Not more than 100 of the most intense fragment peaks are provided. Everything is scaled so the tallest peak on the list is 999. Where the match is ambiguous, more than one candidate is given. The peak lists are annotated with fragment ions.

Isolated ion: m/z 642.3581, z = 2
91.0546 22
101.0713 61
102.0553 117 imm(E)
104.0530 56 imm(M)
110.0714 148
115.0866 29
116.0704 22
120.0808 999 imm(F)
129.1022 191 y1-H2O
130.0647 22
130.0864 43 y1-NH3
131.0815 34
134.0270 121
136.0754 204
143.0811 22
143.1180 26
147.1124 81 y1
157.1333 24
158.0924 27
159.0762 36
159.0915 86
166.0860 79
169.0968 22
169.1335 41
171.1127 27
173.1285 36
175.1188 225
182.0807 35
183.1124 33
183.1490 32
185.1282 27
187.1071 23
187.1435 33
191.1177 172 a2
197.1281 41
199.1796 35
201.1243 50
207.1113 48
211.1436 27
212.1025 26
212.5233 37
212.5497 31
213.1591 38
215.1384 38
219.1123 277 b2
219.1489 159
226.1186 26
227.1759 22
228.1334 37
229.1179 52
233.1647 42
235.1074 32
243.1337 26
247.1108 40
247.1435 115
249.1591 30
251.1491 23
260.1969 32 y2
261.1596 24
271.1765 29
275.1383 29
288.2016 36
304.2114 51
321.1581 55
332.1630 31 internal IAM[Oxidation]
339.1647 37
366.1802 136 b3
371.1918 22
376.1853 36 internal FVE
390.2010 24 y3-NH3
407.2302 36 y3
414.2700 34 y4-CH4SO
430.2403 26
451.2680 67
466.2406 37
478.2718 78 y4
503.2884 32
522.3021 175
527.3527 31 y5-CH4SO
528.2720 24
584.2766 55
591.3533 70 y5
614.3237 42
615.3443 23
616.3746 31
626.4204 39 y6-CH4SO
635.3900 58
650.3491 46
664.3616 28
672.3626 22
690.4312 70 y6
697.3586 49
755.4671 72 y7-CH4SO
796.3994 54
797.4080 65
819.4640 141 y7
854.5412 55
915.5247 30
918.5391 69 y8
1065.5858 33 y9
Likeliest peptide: FAFVEVIAM[Oxidation]IK (high)
Elemental formula: C62H98N12O15S
Mass error: +1.6 ppm
Intensity explained: 44%
Precursor neutral mass: 1282.702 Da

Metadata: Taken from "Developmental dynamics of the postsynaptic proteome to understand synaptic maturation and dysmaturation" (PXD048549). Species listed for the study: Callithrix jacchus and Mus musculus. Sample details: health: normal; time: adult; extract: postsynaptic density fraction. Protease: trypsin. Acquisition details: instrument Q Exactive HF-X, fragmentation HCD.